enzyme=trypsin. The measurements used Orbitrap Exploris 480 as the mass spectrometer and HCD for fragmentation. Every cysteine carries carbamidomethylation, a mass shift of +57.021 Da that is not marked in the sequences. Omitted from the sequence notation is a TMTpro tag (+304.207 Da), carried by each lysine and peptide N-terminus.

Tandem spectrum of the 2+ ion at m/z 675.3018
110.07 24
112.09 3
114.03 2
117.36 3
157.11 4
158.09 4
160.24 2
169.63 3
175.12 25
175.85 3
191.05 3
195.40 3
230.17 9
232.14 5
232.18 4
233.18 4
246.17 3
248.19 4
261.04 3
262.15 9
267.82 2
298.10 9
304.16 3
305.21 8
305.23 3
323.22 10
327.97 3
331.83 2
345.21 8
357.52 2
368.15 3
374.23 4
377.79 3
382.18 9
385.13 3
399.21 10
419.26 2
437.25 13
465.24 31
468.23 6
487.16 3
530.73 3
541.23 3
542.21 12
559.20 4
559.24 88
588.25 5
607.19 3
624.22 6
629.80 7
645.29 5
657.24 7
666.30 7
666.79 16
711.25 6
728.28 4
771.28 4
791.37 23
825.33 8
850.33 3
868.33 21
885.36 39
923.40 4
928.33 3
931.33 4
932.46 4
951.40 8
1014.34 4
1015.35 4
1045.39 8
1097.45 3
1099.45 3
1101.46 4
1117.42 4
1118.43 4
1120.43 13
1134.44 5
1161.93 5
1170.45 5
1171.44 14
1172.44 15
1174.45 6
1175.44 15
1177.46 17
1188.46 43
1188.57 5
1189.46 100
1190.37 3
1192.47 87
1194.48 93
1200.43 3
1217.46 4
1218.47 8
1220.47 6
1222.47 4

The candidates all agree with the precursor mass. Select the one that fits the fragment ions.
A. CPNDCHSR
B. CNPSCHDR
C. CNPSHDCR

(A)

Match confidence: confident, 98%
Peak identities:
110.07,H immonium
112.09,R-NH3 immonium
157.11,y1-H2O
158.09,y1-NH3
175.12,y1
262.15,y2
305.21,intact tag
382.18,y3-NH3
385.13,internal-CHS
399.21,y3
437.25,a1
465.24,b1
487.16,internal-PNDC
541.23,y4-H2O
542.21,y4-NH3
559.24,y4
588.25,b7++
624.22,internal-PNDCH
657.24,y5-NH3
666.30,precursor-H2O++
666.79,precursor-NH3++
711.25,internal-PNDCHS
771.28,y6-NH3
791.37,b4
868.33,y7-NH3
885.36,y7
923.40,a5
951.40,b5